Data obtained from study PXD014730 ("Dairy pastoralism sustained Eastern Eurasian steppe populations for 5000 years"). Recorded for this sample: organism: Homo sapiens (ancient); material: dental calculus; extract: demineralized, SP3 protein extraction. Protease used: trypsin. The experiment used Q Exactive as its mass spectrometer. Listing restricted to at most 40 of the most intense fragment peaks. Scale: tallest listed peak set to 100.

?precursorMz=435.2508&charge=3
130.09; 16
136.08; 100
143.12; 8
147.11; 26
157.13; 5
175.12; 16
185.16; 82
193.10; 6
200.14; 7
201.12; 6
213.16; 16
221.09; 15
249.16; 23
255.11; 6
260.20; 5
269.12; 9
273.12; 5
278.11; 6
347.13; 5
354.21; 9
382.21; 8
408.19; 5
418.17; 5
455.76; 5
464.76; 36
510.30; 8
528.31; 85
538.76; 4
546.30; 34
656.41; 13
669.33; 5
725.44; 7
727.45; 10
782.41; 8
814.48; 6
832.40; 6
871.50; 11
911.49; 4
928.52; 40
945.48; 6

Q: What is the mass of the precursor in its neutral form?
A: Using (m/z − 1.00728) × 3, the mass is 1302.731 Da.

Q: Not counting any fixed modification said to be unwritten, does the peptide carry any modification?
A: No, none to report.

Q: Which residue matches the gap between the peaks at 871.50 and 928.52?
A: Observed 57.02, residue mass 57.02, matched to glycine (G).

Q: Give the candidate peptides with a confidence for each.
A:
  VLYGGSAKPGNIK (almost certain)

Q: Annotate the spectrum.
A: Imm-Y 136.08, y5 528.31, a2 185.16, y10 928.52, y10++ 464.76, y11++ 546.30, y1 147.11, b2 213.16, y1-NH3 130.09, internal-YG 221.09, y6 656.41, y9 871.50, y7 727.45, internal-PGN 269.12, internal-AKPG 354.21, internal-PGNI 382.21, internal-AK 200.14, y8 814.48, internal-YG-CO 193.10, internal-YGG 278.11, internal-GGSA 273.12, y2 260.20, y10-H2O++ 455.76, y10-NH3 911.49